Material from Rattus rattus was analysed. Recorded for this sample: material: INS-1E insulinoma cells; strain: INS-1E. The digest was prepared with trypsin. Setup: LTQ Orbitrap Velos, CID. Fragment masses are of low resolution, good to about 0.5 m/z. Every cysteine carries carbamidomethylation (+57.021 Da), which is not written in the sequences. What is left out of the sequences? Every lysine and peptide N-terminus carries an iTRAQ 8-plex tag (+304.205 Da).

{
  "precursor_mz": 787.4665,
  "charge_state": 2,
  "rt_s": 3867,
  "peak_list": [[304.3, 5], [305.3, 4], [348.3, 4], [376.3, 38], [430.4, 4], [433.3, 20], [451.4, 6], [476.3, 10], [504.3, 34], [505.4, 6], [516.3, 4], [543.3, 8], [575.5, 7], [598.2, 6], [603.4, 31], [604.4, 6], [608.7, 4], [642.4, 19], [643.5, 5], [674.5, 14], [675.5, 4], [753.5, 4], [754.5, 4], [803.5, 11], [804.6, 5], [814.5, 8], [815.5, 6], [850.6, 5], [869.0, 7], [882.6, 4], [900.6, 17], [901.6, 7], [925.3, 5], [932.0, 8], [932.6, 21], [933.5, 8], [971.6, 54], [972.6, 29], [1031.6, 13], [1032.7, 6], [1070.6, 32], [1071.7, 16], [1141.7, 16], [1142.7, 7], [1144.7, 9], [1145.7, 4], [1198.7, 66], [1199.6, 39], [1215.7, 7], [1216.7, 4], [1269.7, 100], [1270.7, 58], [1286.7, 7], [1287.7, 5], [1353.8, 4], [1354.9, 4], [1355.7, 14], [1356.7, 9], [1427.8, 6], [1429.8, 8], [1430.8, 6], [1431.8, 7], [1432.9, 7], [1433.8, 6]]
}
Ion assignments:
* 1198.7 = y12
* 971.6 = y9
* 1199.6 = y12 isotope
* 376.3 = b1
* 504.3 = b3
* 1070.6 = y10
* 603.4 = b4
* 972.6 = y9 isotope
* 932.6 = b7
* 433.3 = b2
* 642.4 = y6
* 900.6 = y8
* 1141.7 = y11
* 1071.7 = y10 isotope
* 674.5 = b5
* 1031.6 = b8
* 803.5 = b6
* 476.3 = a3
* 1144.7 = b9
* 543.3 = y5
* 933.5 = b7 isotope
* 901.6 = y8 isotope
* 1286.7 = b11
* 1142.7 = y11 isotope
* 575.5 = a4
* 1215.7 = b10
* 505.4 = b3 isotope
* 604.4 = b4 isotope
* 1032.7 = b8 isotope
* 804.6 = b6 isotope
* 643.5 = y6 isotope
* 1287.7 = b11 isotope
* 753.5 = y7-H2O
* 1145.7 = b9 isotope
* 430.4 = y4
* 675.5 = b5 isotope
* 1216.7 = b10 isotope
* 882.6 = y8-H2O
* 348.3 = a1
Sequence: AGAVAEEVLAAIR
Match probability: 99%
Not ruled out: n/a
PTMs: only the fixed ones; Theoretical neutral mass: 1572.9142 Da; Explained intensity: 67%; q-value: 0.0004; Measured neutral mass: 1572.918 Da; Residues the ladder does not order: I12-R13